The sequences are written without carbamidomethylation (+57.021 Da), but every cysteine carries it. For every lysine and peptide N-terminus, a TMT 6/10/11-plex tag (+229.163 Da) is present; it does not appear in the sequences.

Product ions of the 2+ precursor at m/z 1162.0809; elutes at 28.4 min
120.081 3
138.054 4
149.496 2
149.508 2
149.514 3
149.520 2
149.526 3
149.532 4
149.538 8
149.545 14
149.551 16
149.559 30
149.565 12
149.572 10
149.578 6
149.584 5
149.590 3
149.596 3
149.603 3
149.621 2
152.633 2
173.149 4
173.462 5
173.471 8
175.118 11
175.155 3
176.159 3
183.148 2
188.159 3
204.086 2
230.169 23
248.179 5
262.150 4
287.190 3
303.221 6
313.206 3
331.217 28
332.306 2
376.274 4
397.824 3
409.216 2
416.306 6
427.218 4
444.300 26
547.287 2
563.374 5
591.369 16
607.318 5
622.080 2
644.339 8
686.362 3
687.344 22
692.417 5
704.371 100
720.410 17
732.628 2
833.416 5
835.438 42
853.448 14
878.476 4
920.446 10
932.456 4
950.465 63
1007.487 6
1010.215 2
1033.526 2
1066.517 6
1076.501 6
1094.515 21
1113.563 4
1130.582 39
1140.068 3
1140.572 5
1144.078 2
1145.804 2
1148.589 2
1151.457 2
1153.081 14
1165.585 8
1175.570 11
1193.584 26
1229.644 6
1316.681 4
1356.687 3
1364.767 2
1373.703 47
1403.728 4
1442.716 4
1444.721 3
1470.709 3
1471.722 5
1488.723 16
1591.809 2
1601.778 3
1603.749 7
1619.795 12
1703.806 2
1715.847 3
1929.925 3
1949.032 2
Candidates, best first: {"TLFEDN[+0.9840]GSVPISEPPTFSR": "near certain, 99%"}
Modified residues: deamidation on N6 | Explained intensity: 70% | Bonds covered: 17 of 18 | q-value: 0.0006 | Species: Chaetomium thermophilum
What each peak is: imm. F 120.081 | y1 175.118 | whole tag 230.169 | y2 262.150 | a1 303.221 | b1 331.217 | y3 409.216 | a2 416.306 | internal PISE 427.218 | b2 444.300 | a3 563.374 | b3 591.369 | y5 607.318 | y6-H2O 686.362 | a4 692.417 | y6 704.371 | b4 720.410 | y7 833.416 | b5 835.438 | y8 920.446 | b6-H2O 932.456 | b6 950.465 | b7 1007.487 | y9 1033.526 | a8 1066.517 | b8-H2O 1076.501 | b8 1094.515 | y10-NH3 1113.563 | y10 1130.582 | precursor-H2O 2+ 1153.081 | a9 1165.585 | b9-H2O 1175.570 | b9 1193.584 | y11 1229.644 | y12 1316.681 | y13-NH3 1356.687 | y13 1373.703 | b11 1403.728 | y14-H2O 1470.709 | y14-H2O M+1 1471.722 | y14 1488.723 | a13 1591.809 | b13-H2O 1601.778 | y15 1603.749 | b13 1619.795

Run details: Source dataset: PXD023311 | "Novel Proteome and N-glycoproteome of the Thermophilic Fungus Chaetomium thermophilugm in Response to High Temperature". The sample under study is from Thermochaetoides thermophila. Sample details: strain: CGMCC 3.17990; material: mycelium; medium: CCM medium; time: 3 days growth; temperature: 30, 50 and 55 °C mixed in one TMT set; fraction: 11. The peptides come from proteins digested with trypsin. The instrument in this experiment was Q Exactive Plus; ions were fragmented by HCD.